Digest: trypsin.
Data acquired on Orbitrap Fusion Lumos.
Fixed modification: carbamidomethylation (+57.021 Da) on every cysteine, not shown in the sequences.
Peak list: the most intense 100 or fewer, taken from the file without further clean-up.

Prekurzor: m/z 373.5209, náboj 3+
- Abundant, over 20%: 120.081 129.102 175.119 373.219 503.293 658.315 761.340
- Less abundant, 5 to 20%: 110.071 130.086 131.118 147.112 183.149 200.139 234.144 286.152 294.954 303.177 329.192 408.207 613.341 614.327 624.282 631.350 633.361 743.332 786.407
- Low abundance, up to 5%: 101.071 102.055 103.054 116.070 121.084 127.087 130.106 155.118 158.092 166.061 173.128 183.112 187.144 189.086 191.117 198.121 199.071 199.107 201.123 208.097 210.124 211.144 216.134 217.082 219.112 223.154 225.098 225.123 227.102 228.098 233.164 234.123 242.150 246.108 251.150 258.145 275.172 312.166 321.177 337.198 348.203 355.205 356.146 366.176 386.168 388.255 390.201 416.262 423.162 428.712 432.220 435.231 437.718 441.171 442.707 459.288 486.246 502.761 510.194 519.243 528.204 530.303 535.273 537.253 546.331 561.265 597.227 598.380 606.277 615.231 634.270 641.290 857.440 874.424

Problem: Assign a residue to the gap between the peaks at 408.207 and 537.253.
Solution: Gap of 129.046 observed, consistent with residue mass 129.043 for glutamate (E).

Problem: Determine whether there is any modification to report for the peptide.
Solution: Nope.

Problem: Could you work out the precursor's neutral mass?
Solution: M = (m/z − 1.00728) × 3 = 1117.541 Da.

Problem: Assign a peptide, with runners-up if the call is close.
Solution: FPLHSESSSK
Estimated probability: 99%
Not ruled out: none in contention

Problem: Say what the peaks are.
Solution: y1+ +K 147.112 | y2+ +S 234.144 | y3+ +S 321.177 | y4+ +S 408.207 | y5+ +E 537.253 | y6+ +S 624.282 | y7+ +H 761.340 | y8+ +L 874.424 | y8++ 437.718 | y9++ +P 486.246 | y1-H2O+ 129.102 | y1-NH3+ 130.086 | y2-H2O+ 216.134 | y4-H2O+ 390.201 | y5-H2O+ 519.243 | y6-H2O+ 606.277 | y7-H2O+ 743.332 | y8-H2O++ 428.712 | internal PLH 348.203 | internal PLHS 435.231 | internal HSES 441.171 | immonium E 102.055 | immonium H 110.071 | immonium F 120.081 | immonium F M+1 121.084 | y1-H2O+ M+1 130.106

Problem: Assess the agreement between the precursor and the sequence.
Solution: Theory gives m/z 373.5207; the error is then +0.4 ppm.

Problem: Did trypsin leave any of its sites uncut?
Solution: Missed cleavages: none.